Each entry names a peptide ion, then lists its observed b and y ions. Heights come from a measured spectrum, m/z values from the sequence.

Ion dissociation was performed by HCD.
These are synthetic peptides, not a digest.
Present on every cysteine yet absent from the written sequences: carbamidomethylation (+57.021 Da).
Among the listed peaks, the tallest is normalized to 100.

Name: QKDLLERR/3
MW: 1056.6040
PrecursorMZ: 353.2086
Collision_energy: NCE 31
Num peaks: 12
166.1137 23 y2^2+
175.1190 36 y1
230.6350 4 y3^2+
287.1770 18 y4^2+
331.2201 5 y2
343.7190 68 y5^2+
364.2029 1 b6^2+
401.2325 100 y6^2+
442.2534 6 b7^2+
460.2627 4 y3
465.2800 17 y7^2+
573.3467 3 y4

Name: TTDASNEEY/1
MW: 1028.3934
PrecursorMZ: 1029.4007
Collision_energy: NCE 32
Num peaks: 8
182.0812 30 y1
203.1026 41 b2
311.1237 14 y2
318.1296 100 b3
389.1667 52 b4
476.1987 23 b5
590.2416 17 b6
719.2842 62 b7

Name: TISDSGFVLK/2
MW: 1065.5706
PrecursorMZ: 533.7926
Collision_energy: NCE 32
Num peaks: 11
147.1128 5 y1
215.1390 30 b2
260.1969 10 y2
302.1711 2 b3
359.2653 8 y3
506.3337 2 y4
563.3552 4 y5
650.3872 18 y6
765.4141 8 y7
852.4462 100 y8
965.5302 1 y9

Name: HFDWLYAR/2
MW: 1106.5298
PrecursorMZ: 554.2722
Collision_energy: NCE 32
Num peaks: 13
175.1190 20 y1
246.1561 4 y2
285.1346 85 b2
400.1616 16 b3
409.2194 12 y3
522.3035 13 y4
586.2408 5 b4
699.3250 6 b5
708.3828 61 y5
823.4097 100 y6
862.3882 3 b6
933.4254 1 b7
970.4781 86 y7

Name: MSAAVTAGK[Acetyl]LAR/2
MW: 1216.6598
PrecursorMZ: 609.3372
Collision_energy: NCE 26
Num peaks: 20
175.1190 4 y1
219.0798 7 b2
246.1561 5 y2
290.1169 17 b3
359.2401 4 y3
361.1540 28 b4
379.7296 2 y7^2+
429.2638 3 y8^2+
430.2207 1 b9^2+
460.2224 11 b5
529.3456 3 y4
561.2701 3 b6
586.3671 31 y5
632.3073 2 b7
657.4042 29 y6
758.4519 100 y7
857.5203 38 y8
928.5574 18 y9
999.5945 12 y10
1086.6266 6 y11

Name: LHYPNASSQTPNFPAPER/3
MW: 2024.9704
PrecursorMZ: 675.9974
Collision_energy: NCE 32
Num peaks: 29
175.1190 11 y1
251.1503 37 b2
285.1557 10 y5^2+
313.1583 2 b5^2+
348.6768 4 b6^2+
358.6899 3 y6^2+
392.1928 2 b7^2+
401.2143 17 y3
414.2136 37 b3
435.7089 1 b8^2+
464.2378 13 y8^2+
472.2514 10 y4
514.7616 3 y9^2+
550.2620 4 b10^2+
569.3042 100 y5
625.3093 5 b5
696.3464 14 b6
716.3726 23 y6
729.3441 1 b13^2+
783.3784 6 b7
813.3890 4 b15^2+
830.4155 16 y7
870.4105 3 b8
927.4683 80 y8
998.4690 9 b9
1028.5160 9 y9
1099.5167 8 b10
1243.6066 1 y11
1310.6124 2 b12

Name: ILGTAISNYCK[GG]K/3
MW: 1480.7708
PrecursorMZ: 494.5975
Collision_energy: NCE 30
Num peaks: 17
147.1128 41 y1
227.1754 28 b2
356.6760 4 y4^2+
389.2507 17 y2
456.2816 12 b5
457.2134 7 y6^2+
513.7555 7 y7^2+
549.2814 42 y3
599.7979 6 y9^2+
628.3086 13 y10^2+
684.8506 8 y11^2+
712.3447 35 y4
770.4407 4 b8
826.3876 25 y5
913.4196 100 y6
1026.5037 20 y7
1097.5408 9 y8